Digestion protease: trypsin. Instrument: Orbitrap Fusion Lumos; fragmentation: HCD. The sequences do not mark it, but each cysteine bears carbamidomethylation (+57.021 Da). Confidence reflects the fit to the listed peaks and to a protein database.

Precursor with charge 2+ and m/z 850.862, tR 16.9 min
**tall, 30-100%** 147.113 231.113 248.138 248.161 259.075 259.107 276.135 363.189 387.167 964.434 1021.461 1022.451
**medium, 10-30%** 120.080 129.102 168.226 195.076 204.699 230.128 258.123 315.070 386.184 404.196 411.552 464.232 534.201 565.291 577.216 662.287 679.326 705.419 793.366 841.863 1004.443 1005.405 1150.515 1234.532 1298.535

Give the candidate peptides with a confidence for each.
QFQM[Oxidation]EGGNNNTTDTK [almost certain, 99%]

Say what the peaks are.
  147.11 y1
  248.16 y2
  363.19 y3
  464.23 y4
  565.29 y5
  679.33 y6
  793.37 y7
  964.43 y9
  1021.46 y10
  1150.52 y11
  276.14 b2
  404.20 b3
  129.10 y1-H2O
  662.29 y6-NH3
  1004.44 y10-NH3
  258.12 b2-H2O
  259.11 b2-NH3
  386.18 b3-H2O
  387.17 b3-NH3
  534.20 b4-NH3
  248.14 a2
  841.86 precursor-H2O^2+
  120.08 imm(F)

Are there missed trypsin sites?
No missed sites.

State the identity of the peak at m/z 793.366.
The ion at m/z 793.366 is y7, corresponding to the last 7 residues (NNTTDTK), charge 1+.

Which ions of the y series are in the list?
y1, y2, y3, y4, y5, y6, y7, y9, y10 and y11.